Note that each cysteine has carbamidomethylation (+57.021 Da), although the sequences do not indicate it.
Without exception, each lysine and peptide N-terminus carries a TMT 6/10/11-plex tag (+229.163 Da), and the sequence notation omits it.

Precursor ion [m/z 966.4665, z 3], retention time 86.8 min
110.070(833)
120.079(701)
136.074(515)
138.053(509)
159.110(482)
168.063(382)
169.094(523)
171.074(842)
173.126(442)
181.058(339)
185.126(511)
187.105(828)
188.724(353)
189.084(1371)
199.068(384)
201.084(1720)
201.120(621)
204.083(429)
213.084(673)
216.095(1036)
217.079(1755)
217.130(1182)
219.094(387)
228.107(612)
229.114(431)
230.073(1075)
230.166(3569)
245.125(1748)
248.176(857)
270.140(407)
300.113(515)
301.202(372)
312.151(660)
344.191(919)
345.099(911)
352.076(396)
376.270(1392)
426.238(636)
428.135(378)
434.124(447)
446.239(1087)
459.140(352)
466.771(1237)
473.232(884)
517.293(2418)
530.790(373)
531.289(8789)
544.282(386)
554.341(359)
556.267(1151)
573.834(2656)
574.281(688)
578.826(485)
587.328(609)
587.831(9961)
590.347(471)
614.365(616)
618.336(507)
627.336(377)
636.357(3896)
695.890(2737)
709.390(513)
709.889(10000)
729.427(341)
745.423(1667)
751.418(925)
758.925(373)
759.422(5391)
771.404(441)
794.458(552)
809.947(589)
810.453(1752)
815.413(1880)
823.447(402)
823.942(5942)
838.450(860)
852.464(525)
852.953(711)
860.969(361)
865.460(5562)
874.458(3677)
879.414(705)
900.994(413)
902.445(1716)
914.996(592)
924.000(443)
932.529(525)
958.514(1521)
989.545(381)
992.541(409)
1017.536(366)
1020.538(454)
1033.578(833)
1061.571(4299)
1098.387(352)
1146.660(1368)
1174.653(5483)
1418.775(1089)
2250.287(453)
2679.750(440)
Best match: TDKEEIPFVETVSVNDDNTSEA (prob. 0.90)
Mass error: -15.7 ppm; Intensity explained: 70%; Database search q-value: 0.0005; Source protein: Nuclear receptor-interacting protein 3 (Nrip3, Q9JJR9); Position in protein: 219-240; Measured neutral mass: 2896.378 Da
Assigned peaks: Imm-F (120.079), internal VS-CO (159.110), internal VS-H2O (169.094), internal TS-H2O (171.074), internal TV-CO (173.126), internal VS (187.105), internal TS (189.084), internal SE-H2O (199.068), y2-H2O (201.084), internal TV (201.120), internal NT (216.095), internal SE (217.079), internal PF-CO (217.130), y2 (219.094), internal VE (229.114), internal ND (230.073), tag ion (230.166), internal PF (245.125), internal PFV (344.191), internal NDD (345.099), b2 (446.239), internal NDDN (459.140), b4²⁺ (466.771), internal PFVE (473.232), b5²⁺ (531.289), internal PFVET (574.281), b6-H2O²⁺ (578.826), b6²⁺ (587.831), b7²⁺ (636.357), b8²⁺ (709.889), internal KEEI (729.427), b9²⁺ (759.422), b10²⁺ (823.942), b11-H2O²⁺ (865.460), b11²⁺ (874.458), b12-H2O²⁺ (914.996), b12²⁺ (924.000), b4 (932.529), b13-H2O²⁺ (958.514), a5 (1033.578), b5 (1061.571), a6 (1146.660), b6 (1174.653), b8 (1418.775)

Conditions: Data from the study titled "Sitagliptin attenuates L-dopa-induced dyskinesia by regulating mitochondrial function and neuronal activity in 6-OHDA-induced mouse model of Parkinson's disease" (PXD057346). organism=Mus musculus. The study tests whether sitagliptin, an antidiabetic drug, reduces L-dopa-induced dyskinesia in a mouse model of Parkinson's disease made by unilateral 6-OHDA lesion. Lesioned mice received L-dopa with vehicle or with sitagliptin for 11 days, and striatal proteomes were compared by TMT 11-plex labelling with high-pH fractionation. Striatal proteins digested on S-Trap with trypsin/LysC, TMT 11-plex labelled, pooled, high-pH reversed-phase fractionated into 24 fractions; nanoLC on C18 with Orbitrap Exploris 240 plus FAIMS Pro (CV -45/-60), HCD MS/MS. The sample: run type: fraction series; material: striatum; mixed conditions: vehicle + L-dopa and sitagliptin + L-dopa; fraction: fraction 01. The peptides result from digestion with trypsin. MS2 spectra: HCD, acquired on Orbitrap Exploris 240.